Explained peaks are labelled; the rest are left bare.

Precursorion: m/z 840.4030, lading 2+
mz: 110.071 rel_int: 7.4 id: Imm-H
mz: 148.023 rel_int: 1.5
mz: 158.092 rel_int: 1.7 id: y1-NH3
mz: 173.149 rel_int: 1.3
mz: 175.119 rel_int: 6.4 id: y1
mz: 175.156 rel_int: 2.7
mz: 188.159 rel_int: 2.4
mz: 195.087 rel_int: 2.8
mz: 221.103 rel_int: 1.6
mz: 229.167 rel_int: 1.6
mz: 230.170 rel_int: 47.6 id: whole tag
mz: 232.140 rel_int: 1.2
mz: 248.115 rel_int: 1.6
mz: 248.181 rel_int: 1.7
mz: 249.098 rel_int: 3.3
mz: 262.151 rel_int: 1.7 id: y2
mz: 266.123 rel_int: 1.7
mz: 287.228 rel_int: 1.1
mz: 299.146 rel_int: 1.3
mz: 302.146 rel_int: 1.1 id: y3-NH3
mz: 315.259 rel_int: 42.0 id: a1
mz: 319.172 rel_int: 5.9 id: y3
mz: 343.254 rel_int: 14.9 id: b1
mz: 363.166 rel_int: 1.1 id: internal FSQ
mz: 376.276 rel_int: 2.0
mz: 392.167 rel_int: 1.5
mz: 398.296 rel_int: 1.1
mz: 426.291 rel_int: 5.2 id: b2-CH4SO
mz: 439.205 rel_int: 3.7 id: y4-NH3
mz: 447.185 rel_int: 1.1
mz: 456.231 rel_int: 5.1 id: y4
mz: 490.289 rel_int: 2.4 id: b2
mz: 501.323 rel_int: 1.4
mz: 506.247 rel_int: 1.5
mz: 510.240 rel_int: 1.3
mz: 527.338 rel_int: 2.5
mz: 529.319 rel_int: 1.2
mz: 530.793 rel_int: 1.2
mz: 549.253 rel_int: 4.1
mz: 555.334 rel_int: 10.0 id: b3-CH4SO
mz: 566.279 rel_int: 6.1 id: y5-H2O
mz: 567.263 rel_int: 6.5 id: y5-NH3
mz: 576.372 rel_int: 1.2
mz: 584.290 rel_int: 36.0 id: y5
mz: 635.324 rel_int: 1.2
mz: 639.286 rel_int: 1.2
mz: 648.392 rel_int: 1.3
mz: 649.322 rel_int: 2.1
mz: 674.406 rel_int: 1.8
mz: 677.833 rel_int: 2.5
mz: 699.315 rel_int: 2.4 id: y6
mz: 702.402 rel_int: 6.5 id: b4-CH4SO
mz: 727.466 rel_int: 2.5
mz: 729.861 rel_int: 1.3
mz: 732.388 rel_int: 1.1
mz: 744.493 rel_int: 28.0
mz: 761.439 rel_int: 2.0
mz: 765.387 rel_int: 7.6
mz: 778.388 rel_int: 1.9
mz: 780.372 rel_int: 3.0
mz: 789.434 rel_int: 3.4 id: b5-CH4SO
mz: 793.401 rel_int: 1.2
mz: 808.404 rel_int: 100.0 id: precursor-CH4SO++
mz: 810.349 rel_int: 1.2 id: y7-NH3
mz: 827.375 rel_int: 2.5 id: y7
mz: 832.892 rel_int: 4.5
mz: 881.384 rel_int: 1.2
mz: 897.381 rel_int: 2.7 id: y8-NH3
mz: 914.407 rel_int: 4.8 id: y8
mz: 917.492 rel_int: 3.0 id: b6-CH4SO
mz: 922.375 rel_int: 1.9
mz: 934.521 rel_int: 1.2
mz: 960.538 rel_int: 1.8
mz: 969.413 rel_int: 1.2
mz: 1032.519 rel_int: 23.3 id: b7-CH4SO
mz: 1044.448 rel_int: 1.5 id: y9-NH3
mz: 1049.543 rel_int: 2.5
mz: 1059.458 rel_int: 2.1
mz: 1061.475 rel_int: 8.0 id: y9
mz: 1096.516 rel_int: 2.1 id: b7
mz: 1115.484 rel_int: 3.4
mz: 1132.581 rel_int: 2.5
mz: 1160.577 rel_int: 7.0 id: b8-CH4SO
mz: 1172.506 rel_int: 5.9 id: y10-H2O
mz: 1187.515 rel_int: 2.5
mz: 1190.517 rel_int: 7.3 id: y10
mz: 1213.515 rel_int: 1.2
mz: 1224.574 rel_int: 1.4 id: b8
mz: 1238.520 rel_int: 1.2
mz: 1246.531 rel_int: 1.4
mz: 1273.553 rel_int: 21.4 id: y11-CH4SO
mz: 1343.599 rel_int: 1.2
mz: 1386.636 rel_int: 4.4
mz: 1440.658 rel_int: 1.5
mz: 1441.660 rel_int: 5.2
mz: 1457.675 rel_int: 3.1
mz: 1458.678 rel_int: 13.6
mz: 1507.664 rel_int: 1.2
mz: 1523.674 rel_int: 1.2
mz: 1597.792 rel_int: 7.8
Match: [TMT6plex]-IM[Oxidation]EFSQDQHGSR, 99%
Modified residues: a TMT 6/10/11-plex tag on the N-terminus and oxidation on M2
Molecular formula: C67[13C]4H111N20[15N]O24S
Explained intensity: 70%
Bond coverage: 11 of 11
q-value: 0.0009
Protein match: Pumilio homolog 1 (Pum1, Q80U78)
Species: Mus musculus

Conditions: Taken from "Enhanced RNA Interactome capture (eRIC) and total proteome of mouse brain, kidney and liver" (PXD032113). The sample analysed here came from Mus musculus. Ex vivo enhanced RNA interactome capture (eRIC) was used to define the RNA-bound proteomes of mouse brain, kidney and liver, comparing UV-crosslinked organ cryosections with non-crosslinked controls and with the total proteome input. The sample: strain: C57BL/6J; genotype: wild type. Proteolysis was carried out with trypsin. The experiment used Orbitrap Fusion Lumos as its mass spectrometer.